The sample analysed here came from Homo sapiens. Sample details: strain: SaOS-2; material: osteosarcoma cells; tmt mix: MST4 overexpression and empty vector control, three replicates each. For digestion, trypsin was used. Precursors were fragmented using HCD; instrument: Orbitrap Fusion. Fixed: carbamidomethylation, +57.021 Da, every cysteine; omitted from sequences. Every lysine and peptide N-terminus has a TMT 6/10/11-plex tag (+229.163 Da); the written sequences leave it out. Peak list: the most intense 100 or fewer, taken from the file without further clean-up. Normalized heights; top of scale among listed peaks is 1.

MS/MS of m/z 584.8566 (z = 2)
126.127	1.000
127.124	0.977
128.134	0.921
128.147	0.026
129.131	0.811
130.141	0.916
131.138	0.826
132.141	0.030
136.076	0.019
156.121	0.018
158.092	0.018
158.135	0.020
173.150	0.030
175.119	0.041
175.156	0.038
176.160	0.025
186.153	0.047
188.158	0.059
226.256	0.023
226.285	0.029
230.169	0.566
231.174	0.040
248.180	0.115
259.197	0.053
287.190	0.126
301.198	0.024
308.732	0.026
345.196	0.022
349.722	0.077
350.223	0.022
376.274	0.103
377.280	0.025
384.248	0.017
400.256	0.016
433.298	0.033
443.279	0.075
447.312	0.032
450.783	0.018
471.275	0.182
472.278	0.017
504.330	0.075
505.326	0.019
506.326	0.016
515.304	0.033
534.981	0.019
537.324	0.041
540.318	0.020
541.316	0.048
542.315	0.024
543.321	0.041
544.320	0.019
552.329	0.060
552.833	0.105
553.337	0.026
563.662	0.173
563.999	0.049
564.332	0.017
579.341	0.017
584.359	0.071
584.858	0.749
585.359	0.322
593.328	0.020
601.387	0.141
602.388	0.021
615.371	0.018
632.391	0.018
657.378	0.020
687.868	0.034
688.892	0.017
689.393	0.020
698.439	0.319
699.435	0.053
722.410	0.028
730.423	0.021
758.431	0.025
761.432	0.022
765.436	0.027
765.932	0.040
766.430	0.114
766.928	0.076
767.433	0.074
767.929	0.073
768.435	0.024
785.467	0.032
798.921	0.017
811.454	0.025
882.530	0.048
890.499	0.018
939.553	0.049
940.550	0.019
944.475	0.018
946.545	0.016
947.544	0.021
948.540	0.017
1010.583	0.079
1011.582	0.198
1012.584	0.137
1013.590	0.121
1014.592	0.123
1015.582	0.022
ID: GPSPPGAK
Conf.: 0.99
Theoretical neutral mass: 1167.7018 Da
Error: -2.7 ppm
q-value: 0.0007
Measured neutral mass: 1167.699 Da
Fragment assignments: [(126.127, "reporter ion"), (127.124, "reporter ion"), (128.134, "reporter ion"), (129.131, "reporter ion"), (130.141, "reporter ion"), (131.138, "reporter ion"), (132.141, "reporter ion isotope"), (230.169, "cleaved tag"), (231.174, "cleaved tag isotope"), (259.197, "a1"), (287.190, "b1"), (301.198, "y4^2"), (349.722, "y5^2"), (350.223, "y5^2 isotope"), (376.274, "y1"), (377.280, "y1 isotope"), (384.248, "b2"), (443.279, "a3"), (447.312, "y2"), (471.275, "b3"), (472.278, "b3 isotope"), (504.330, "y3"), (584.858, "p^2"), (585.359, "p^2 isotope"), (601.387, "y4"), (602.388, "y4 isotope"), (698.439, "y5"), (722.410, "b6"), (785.467, "y6"), (882.530, "y7")]